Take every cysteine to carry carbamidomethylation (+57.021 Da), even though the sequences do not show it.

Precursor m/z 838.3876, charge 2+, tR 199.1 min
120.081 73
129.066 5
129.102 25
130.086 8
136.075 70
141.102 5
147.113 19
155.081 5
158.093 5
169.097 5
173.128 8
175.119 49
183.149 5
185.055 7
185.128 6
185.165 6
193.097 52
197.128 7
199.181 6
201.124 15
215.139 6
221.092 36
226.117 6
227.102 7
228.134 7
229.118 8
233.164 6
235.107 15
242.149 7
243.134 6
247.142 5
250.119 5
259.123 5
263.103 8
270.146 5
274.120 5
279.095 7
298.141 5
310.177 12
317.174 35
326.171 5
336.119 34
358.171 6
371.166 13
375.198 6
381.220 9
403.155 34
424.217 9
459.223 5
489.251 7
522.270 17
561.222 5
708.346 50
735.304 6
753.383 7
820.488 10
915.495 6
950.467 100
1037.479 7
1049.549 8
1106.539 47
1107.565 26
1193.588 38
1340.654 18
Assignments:
175.119 y1 +R
375.198 y3 +AE
522.270 y4 +F
708.346 y5 +W
950.467 y7 +IE
1049.549 y8 +V
1193.588 y10 +SG
1340.654 y11 +F
221.092 b2 +GY
336.119 b3 +D
158.093 y1-17
358.171 y3-17
193.097 a2
215.139 int IE-28
235.107 int FS
243.134 int IE
263.103 int DF
279.095 int YD
120.081 imm F
136.075 imm Y
Sequence: GYDFSGVIEWFAER
Probability correct: 99%
Modifications: none
Theoretical neutral mass: 1674.7678 Da
Precursor mass error: -4.3 ppm
Matched intensity: 57%
Protein's organism: Schistosoma mansoni
Neutral mass: 1674.761 Da
Order not fixed by the main ion series: G1-Y2, S5-G6, I8-E9, A12-E13

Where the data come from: The sample under study is from Schistosoma mansoni. The peptides result from digestion with trypsin.